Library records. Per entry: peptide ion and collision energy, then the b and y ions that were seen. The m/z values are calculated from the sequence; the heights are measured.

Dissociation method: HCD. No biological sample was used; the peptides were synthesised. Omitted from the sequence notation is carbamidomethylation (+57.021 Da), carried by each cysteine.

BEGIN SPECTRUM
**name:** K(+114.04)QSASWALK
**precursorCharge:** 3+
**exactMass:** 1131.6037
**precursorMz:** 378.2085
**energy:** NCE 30
* 147.113 -> 829 = y_1
* 260.197 -> 599 = y_2
* 331.234 -> 999 = y_3
* 371.204 -> 340 = b_2
* 458.236 -> 400 = b_3
* 517.313 -> 440 = y_4
* 529.273 -> 110 = b_4
* 604.345 -> 969 = y_5
* 675.382 -> 330 = y_6
* 762.414 -> 480 = y_7
END SPECTRUM

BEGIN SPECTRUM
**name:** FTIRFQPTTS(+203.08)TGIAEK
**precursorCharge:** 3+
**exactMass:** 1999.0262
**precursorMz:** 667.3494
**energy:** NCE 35
* 147.113 -> 809 = y_1
* 249.123 -> 140 = b_2
* 276.155 -> 450 = y_2
* 347.193 -> 919 = y_3
* 460.277 -> 120 = y_4
* 496.272 -> 80 = b_8++
* 517.298 -> 240 = y_5
* 518.309 -> 240 = b_4
* 546.795 -> 60 = b_9++
* 618.346 -> 240 = y_6
* 665.377 -> 160 = b_5
* 793.436 -> 999 = b_6
* 890.488 -> 320 = b_7
* 991.536 -> 230 = b_8
* 1092.584 -> 180 = b_9
END SPECTRUM

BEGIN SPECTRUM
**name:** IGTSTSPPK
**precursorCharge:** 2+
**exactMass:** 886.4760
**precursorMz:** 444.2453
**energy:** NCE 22
* 147.113 -> 40 = y_1
* 171.113 -> 450 = b_2
* 244.166 -> 90 = y_2
* 272.160 -> 150 = b_3
* 341.218 -> 220 = y_3
* 359.193 -> 250 = b_4
* 387.703 -> 30 = y_8++
* 428.250 -> 130 = y_4
* 460.240 -> 10 = b_5
* 529.298 -> 160 = y_5
* 547.272 -> 20 = b_6
* 616.330 -> 310 = y_6
* 717.378 -> 539 = y_7
* 741.378 -> 20 = b_8
* 774.399 -> 999 = y_8
END SPECTRUM

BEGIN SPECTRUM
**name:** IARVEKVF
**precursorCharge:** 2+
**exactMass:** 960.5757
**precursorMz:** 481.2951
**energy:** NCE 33
* 166.086 -> 410 = y_1
* 185.128 -> 30 = b_2
* 265.155 -> 140 = y_2
* 341.230 -> 50 = b_3
* 349.221 -> 130 = b_6++
* 398.756 -> 589 = b_7++
* 440.298 -> 30 = b_4
* 569.341 -> 300 = b_5
* 697.436 -> 999 = b_6
* 796.504 -> 110 = b_7
* 848.499 -> 40 = y_7
END SPECTRUM

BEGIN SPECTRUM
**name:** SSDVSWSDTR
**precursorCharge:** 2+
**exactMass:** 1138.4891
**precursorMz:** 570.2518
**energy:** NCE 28
* 175.071 -> 100 = b_2
* 175.119 -> 20 = y_1
* 276.167 -> 210 = y_2
* 290.098 -> 460 = b_3
* 389.167 -> 90 = b_4
* 391.194 -> 40 = y_3
* 476.199 -> 50 = b_5
* 478.226 -> 190 = y_4
* 664.305 -> 360 = y_5
* 751.337 -> 999 = y_6
* 850.405 -> 180 = y_7
* 965.432 -> 220 = y_8
END SPECTRUM

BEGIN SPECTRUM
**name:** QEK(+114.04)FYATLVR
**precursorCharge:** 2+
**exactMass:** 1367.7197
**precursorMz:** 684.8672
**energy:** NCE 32
* 175.119 -> 240 = y_1
* 258.108 -> 50 = b_2
* 274.187 -> 80 = y_2
* 387.271 -> 130 = y_3
* 488.319 -> 280 = y_4
* 500.246 -> 90 = b_3
* 556.317 -> 100 = y_8++
* 559.356 -> 619 = y_5
* 722.420 -> 999 = y_6
* 869.488 -> 989 = y_7
* 1095.547 -> 20 = b_8
* 1111.626 -> 240 = y_8
* 1240.668 -> 50 = y_9
END SPECTRUM

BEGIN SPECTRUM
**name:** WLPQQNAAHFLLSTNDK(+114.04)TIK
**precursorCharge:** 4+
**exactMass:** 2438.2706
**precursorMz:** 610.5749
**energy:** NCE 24
* 147.113 -> 20 = y_1
* 260.197 -> 10 = y_2
* 300.171 -> 160 = b_2
* 361.245 -> 20 = y_3
* 467.254 -> 20 = y_7++
* 510.770 -> 10 = y_8++
* 596.320 -> 10 = y_15+++
* 597.296 -> 10 = b_10++
* 603.382 -> 20 = y_4
* 697.388 -> 10 = y_11++
* 710.380 -> 10 = b_12++
* 714.043 -> 999 = y_18+++
* 718.409 -> 40 = y_5
* 751.738 -> 30 = y_19+++
* 765.917 -> 10 = y_12++
* 832.452 -> 40 = y_6
* 933.500 -> 30 = y_7
* 958.005 -> 30 = y_16++
* 1020.532 -> 50 = y_8
* 1133.616 -> 30 = y_9
END SPECTRUM

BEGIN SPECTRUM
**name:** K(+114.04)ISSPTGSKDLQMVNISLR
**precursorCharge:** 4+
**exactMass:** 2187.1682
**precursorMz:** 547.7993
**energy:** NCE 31
* 175.119 -> 50 = y_1
* 288.203 -> 30 = y_2
* 351.219 -> 10 = y_6++
* 356.229 -> 90 = b_2
* 364.701 -> 10 = b_6++
* 375.235 -> 300 = y_3
* 410.223 -> 40 = b_11+++
* 443.261 -> 50 = b_3
* 488.319 -> 220 = y_4
* 530.293 -> 130 = b_4
* 553.635 -> 20 = y_15+++
* 558.288 -> 40 = b_10++
* 602.362 -> 999 = y_5
* 614.830 -> 120 = b_11++
* 627.346 -> 10 = b_5
* 649.351 -> 10 = y_18+++
* 678.859 -> 490 = b_12++
* 701.430 -> 190 = y_6
* 728.394 -> 30 = b_6
* 730.898 -> 60 = y_13++
* 744.380 -> 330 = b_13++
* 781.422 -> 40 = y_14++
* 785.415 -> 30 = b_7
* 793.914 -> 30 = b_14++
* 832.471 -> 90 = y_7
* 850.935 -> 30 = b_15++
* 872.447 -> 30 = b_8
* 873.464 -> 10 = y_16++
* 1228.653 -> 10 = b_11
END SPECTRUM

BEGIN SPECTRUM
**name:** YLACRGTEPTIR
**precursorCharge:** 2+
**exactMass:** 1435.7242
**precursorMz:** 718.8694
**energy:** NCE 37
* 175.119 -> 999 = y_1
* 277.155 -> 340 = b_2
* 348.192 -> 80 = b_3
* 486.303 -> 889 = y_4
* 773.415 -> 400 = y_7
* 951.435 -> 959 = b_8
* 1149.536 -> 360 = b_10
END SPECTRUM

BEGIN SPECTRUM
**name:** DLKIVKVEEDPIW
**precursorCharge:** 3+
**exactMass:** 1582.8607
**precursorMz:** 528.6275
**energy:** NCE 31
* 205.097 -> 999 = y_1
* 229.118 -> 100 = b_2
* 357.213 -> 80 = b_3
* 463.289 -> 10 = b_8++
* 470.297 -> 180 = b_4
* 527.811 -> 250 = b_9++
* 569.366 -> 240 = b_5
* 585.324 -> 350 = b_10++
* 633.851 -> 270 = b_11++
* 690.393 -> 80 = b_12++
* 697.461 -> 20 = b_6
* 925.572 -> 20 = b_8
* 1054.614 -> 50 = b_9
* 1169.641 -> 70 = b_10
* 1266.694 -> 10 = b_11
END SPECTRUM

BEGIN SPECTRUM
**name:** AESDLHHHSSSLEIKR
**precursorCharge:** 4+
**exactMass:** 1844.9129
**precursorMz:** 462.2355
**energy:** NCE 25
* 175.119 -> 20 = y_1
* 201.087 -> 150 = b_2
* 208.653 -> 40 = y_3++
* 303.214 -> 10 = y_2
* 352.865 -> 10 = y_9+++
* 398.551 -> 30 = y_10+++
* 416.298 -> 20 = y_3
* 444.237 -> 40 = y_11+++
* 460.264 -> 30 = y_8++
* 481.932 -> 80 = y_12+++
* 520.274 -> 70 = y_13+++
* 528.793 -> 30 = y_9++
* 545.341 -> 30 = y_4
* 549.285 -> 999 = y_14+++
* 592.299 -> 130 = y_15+++
* 597.323 -> 40 = y_10++
* 665.852 -> 20 = y_11++
* 715.818 -> 20 = b_13++
* 745.457 -> 20 = y_6
* 832.489 -> 20 = y_7
END SPECTRUM

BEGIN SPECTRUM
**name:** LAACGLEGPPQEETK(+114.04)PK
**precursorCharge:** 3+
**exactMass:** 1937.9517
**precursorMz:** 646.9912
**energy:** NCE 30
* 147.113 -> 50 = y_1
* 185.128 -> 629 = b_2
* 244.166 -> 599 = y_2
* 256.166 -> 150 = b_3
* 416.196 -> 90 = b_4
* 473.218 -> 260 = b_5
* 486.303 -> 210 = y_3
* 535.777 -> 250 = y_8++
* 584.304 -> 999 = y_9++
* 586.302 -> 190 = b_6
* 587.351 -> 310 = y_4
* 612.815 -> 220 = y_10++
* 677.336 -> 70 = y_11++
* 715.344 -> 70 = b_7
* 716.394 -> 330 = y_5
* 733.878 -> 30 = y_12++
* 762.389 -> 90 = y_13++
* 772.366 -> 480 = b_8
* 842.404 -> 70 = y_14++
* 845.436 -> 539 = y_6
* 869.419 -> 110 = b_9
* 877.923 -> 60 = y_15++
* 913.441 -> 30 = y_16++
* 966.471 -> 20 = b_10
* 973.495 -> 180 = y_7
* 1070.548 -> 739 = y_8
* 1094.530 -> 20 = b_11
* 1167.600 -> 210 = y_9
* 1224.622 -> 220 = y_10
* 1353.664 -> 70 = y_11
* 1523.770 -> 20 = y_13
END SPECTRUM

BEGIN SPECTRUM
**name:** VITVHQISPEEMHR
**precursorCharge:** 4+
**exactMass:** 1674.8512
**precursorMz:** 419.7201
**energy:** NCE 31
* 156.593 -> 30 = y_2++
* 175.119 -> 350 = y_1
* 213.160 -> 200 = b_2
* 222.113 -> 90 = y_3++
* 286.634 -> 20 = y_4++
* 312.178 -> 260 = y_2
* 399.682 -> 719 = y_6++
* 421.868 -> 230 = y_10+++
* 443.218 -> 500 = y_3
* 488.574 -> 30 = y_12+++
* 572.261 -> 769 = y_4
* 632.299 -> 220 = y_10++
* 701.304 -> 500 = y_5
* 732.357 -> 20 = y_12++
* 798.356 -> 999 = y_6
* 885.388 -> 310 = y_7
* 998.472 -> 160 = y_8
* 1126.531 -> 80 = y_9
END SPECTRUM